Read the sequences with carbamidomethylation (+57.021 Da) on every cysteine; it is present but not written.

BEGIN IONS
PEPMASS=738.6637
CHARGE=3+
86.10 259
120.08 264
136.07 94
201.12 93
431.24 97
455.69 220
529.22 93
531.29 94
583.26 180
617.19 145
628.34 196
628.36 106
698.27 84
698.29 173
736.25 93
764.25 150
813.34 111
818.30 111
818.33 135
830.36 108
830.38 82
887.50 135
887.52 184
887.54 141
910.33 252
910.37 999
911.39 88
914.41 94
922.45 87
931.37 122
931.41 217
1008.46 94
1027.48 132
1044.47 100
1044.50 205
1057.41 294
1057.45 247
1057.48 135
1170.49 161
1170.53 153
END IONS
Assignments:
910.37: y7
1057.41: y8
120.08: imm. F
86.10: imm. L/I
455.69: y7(2+)
931.41: b9
1044.50: b10
583.26: y4
698.29: y5
1170.53: y9
818.33: b8
1027.48: b10-17
529.22: y8(2+)
Candidate peptides:
  TSGNVEDDLIIFPDDCEFK (90%)
Mods: only the fixed ones; Precursor error: -6.4 ppm; Cleavages seen: 7 of 18; Source protein: Proteasomal ubiquitin receptor ADRM1 (ADRM1, Q16186); Position in protein: 65-83; Observed mass: 2212.969 Da; Stretches of unproven order: T1-D8, P13-D14, C16-K19

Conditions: The sample was taken from Homo sapiens. Sample details: material: induced pluripotent stem cells; strain: 32R1-P32. The peptides come from proteins digested with trypsin. Spectra from TripleTOF 5600.